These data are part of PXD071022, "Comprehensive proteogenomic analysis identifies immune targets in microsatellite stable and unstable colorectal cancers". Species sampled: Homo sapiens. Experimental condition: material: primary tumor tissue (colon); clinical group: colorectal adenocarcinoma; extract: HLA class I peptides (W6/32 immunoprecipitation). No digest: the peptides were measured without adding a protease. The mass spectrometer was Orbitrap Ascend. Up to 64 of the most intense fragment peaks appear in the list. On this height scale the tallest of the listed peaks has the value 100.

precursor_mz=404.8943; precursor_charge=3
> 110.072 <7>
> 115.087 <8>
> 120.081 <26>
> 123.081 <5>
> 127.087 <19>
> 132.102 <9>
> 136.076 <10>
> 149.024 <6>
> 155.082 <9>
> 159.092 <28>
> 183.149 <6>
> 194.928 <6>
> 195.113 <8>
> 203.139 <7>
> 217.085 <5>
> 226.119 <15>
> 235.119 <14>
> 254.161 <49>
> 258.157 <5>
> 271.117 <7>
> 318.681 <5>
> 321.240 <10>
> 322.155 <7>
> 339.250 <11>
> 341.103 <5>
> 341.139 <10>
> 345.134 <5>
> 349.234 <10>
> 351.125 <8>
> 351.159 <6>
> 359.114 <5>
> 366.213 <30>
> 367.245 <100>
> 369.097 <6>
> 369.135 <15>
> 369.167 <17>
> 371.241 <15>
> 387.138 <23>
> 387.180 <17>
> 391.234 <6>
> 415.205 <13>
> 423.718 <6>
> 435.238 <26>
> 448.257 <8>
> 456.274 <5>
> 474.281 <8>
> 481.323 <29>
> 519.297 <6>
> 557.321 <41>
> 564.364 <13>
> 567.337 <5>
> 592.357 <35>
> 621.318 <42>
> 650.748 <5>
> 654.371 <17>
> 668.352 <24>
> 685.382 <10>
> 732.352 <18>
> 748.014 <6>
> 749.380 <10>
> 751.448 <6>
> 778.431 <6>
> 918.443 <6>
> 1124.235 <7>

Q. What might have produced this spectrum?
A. RPIPQWIRM[Oxidation]
Est. probability: 99%

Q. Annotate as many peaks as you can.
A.
| m/z | ion |
|---|---|
| 159.092 | imm W |
| 254.161 | b2 |
| 258.157 | y2-CH4SO |
| 322.155 | y2 |
| 339.250 | a3 |
| 349.234 | b3-H2O |
| 367.245 | b3 |
| 371.241 | y3-CH4SO |
| 415.205 | y6-NH3^2 |
| 423.718 | y6^2 |
| 435.238 | y3 |
| 456.274 | internal-WIR |
| 557.321 | y4-CH4SO |
| 564.364 | a5 |
| 592.357 | b5 |
| 621.318 | y4 |
| 685.382 | y5-CH4SO |
| 732.352 | y5-NH3 |
| 749.380 | y5 |
| 778.431 | b6 |

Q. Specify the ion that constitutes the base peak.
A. Ion: b3. m/z: 367.245. Corresponds to the first 3 residues (RPI), charge 1+.

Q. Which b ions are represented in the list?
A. b2, b3, b5 and b6.

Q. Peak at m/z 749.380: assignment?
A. That's y5 at m/z 749.380, in other words the last 5 residues (QWIRM), charge 1+.

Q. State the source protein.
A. Putative ribosomal protein eL39-like 5 (RPL39P5, Q59GN2), residues 21 to 29 (not unique: other genes encoding it, 1).